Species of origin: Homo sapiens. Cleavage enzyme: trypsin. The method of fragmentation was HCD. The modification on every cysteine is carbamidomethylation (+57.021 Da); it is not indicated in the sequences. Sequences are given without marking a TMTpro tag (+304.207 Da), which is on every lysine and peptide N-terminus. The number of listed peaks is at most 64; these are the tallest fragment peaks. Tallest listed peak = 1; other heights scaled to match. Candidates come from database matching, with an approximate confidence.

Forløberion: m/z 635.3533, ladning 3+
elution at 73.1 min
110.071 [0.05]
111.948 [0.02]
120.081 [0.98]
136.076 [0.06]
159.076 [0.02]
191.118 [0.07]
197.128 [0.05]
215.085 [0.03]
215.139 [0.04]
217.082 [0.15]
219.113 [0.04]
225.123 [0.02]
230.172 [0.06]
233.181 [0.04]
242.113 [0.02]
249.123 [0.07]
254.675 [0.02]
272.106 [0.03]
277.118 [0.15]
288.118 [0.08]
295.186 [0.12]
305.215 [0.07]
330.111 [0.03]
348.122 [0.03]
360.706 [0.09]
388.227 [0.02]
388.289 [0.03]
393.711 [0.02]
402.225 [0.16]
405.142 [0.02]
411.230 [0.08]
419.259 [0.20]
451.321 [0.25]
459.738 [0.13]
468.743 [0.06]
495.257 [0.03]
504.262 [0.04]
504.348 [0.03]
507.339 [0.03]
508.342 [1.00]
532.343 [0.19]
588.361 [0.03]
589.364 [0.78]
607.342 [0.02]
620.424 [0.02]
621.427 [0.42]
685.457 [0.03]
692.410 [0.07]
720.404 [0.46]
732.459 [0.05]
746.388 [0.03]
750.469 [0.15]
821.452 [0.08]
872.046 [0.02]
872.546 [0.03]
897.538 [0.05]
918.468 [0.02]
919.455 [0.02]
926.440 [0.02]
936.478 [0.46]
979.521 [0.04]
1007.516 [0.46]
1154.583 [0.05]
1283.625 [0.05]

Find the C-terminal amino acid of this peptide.
K = lysine.

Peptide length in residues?
It contains 12 residues.

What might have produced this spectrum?
NLGMTDAFELGK (0.99)

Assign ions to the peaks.
immonium F 120.081, int. AF-CO 191.118, int. TD 217.082, int. AF 219.113, int. FE-CO 249.123, y2^2 254.675, int. FE 277.118, int. TDA 288.118, tag ion 305.215, int. MTD-H2O 330.111, int. MTD 348.122, int. GMTD 405.142, b1 419.259, y1 451.321, a2 504.348, y2 508.342, b2 532.343, b3 589.364, y3 621.427, a4 692.410, b4 720.404, y4-H2O 732.459, y4 750.469, b5 821.452, y5 897.538, b6-H2O 918.468, b6-NH3 919.455, b6 936.478, a7 979.521, b7 1007.516, b8 1154.583, b9 1283.625

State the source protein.
Serpin B6 (SERPINB6, P35237), residues 288 to 299.

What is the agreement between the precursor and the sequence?
From the calculated m/z, 635.3530, an error of +0.5 ppm follows.

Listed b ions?
b1, b2, b3, b4, b5, b6, b7, b8 and b9.